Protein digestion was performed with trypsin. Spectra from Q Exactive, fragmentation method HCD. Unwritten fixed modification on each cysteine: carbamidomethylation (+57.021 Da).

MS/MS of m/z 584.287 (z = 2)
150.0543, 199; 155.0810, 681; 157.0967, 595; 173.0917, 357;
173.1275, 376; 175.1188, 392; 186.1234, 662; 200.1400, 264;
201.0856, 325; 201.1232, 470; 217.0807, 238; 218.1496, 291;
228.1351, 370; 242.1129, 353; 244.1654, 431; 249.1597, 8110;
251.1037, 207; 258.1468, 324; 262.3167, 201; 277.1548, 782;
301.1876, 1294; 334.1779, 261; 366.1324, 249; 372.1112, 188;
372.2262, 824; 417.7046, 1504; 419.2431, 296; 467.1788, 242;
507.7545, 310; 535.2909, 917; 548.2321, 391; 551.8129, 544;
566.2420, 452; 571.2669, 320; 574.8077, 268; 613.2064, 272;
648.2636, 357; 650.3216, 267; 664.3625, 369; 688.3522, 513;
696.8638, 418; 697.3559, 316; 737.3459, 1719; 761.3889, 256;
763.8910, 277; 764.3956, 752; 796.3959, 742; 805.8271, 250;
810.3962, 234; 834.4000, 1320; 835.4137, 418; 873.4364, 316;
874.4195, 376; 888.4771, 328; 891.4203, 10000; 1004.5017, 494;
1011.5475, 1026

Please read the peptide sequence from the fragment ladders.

From precursor m/z 584.287 and charge 2+, the neutral mass comes to 1166.559 Da.

Beginning at water plus a proton (19.018), read the y ions from the C-terminus:
y2 244.1654: +225.1476 = maybe K + P; order not shown
y3 301.1876: +57.0222 = G
y4 372.2262: +71.0386 = A
y5 535.2909: +163.0647 = Y
y6 650.3216: +115.0307 = D
y7 737.3459: +87.0243 = S
y8 834.4000: +97.0541 = P
y9 891.4203: +57.0203 = G
y10 1004.5017: +113.0814 = L/I
From the last y ion up to MH+: 163.07 = Y

b ladder (N-terminus first), start = proton (1.007):
b2 277.1548: +276.1475 = maybe L/I + Y; order not shown
b3 334.1779: +57.0231 = G

These steps get as far as YLGPSDYAG{225.1476}, leaving the gaps open. I and L are not distinguished.

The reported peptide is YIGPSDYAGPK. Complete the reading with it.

Gap 225.1476 -> PK (225.148)
Whole peptide: calculated 1166.561 Da, measured 1166.559.

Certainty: confident, 99%
Assigned peaks:
155.0810 → internal GP
242.1129 → internal GPS
244.1654 → y2+
249.1597 → a2+
277.1548 → b2+
301.1876 → y3+
334.1779 → b3+
366.1324 → internal SDY
372.2262 → y4+
417.7046 → y8++
535.2909 → y5+
650.3216 → y6+
737.3459 → y7+
834.4000 → y8+
891.4203 → y9+
1004.5017 → y10+